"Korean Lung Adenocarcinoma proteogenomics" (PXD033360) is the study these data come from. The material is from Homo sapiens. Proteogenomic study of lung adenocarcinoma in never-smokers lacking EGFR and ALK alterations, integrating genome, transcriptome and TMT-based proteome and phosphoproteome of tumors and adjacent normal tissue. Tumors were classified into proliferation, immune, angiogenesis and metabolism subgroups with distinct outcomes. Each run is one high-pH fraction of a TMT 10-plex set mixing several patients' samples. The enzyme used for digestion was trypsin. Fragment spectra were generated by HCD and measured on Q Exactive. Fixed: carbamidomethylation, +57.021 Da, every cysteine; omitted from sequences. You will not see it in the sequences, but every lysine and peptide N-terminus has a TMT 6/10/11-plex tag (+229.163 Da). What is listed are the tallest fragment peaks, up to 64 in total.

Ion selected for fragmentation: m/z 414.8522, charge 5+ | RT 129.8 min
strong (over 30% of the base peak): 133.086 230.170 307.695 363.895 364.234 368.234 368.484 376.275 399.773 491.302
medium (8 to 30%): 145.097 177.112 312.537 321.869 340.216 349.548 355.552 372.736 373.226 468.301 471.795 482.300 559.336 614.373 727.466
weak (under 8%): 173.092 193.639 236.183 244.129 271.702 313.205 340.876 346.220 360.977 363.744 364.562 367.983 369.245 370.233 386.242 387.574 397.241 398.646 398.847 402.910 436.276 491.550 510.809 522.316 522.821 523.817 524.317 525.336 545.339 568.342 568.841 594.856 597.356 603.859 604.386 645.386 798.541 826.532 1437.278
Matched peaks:
376.275  y1 +K
491.302  y2 +D
604.386  y3 +L
193.639  b1++ +R
307.695  b3++ +LD
727.466  b4 +L
364.234  b4++
826.532  b5 +V
482.300  b6++ +H
321.869  b6+++
355.552  b7+++ +T
568.342  b8++ +A
603.859  b9++ +A
402.910  b9+++
597.356  b3-NH3
523.817  b7-H2O++
559.336  b8-H2O++
594.856  b9-H2O++
798.541  a5
244.129  int(TAA)
230.170  tag ion
524.317  b7-H2O++ isotope
568.841  b8++ isotope
Hits: {"RLDLVHTAALM[Oxidation]LDK": "90%"}
PTMs: oxidation on M11
Calculated mass: 2069.2073 Da
Precursor mass error: +8.4 ppm
Explained intensity: 43%
Taxon: Homo sapiens
Observed mass: 2069.225 Da
Stretches of unproven order: L2-D3, L10-M11